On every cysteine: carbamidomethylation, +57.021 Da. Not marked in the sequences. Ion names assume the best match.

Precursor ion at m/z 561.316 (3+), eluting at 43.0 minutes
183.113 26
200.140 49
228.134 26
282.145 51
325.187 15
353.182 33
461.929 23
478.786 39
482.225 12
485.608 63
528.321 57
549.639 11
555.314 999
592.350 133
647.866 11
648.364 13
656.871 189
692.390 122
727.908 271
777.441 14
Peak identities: y8^2 (478.786), y9^2 (528.321), y10^2 (592.350), y11^2 (656.871), y12^2 (692.390), y12^3 (461.929), y13^2 (727.908), y13^3 (485.608), y14^2 (777.441), b2 (228.134), y11-H2O^2 (647.866), y11-NH3^2 (648.364), b3-NH3 (282.145), b4-NH3 (353.182), b5-NH3 (482.225), a2 (200.140), prec-H2O^3 (555.314)
Leading candidate: QVAAEQVAAQLLERR - 99%
Mods: none
Molecular formula: C71H124N24O23
Observed mass: 1680.926 Da

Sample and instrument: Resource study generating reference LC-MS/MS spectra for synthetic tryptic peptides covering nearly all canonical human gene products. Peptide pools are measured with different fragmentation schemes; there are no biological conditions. Sample conditions: run type: standard. Fragmentation was carried out by HCD. Origin: chemical peptide synthesis.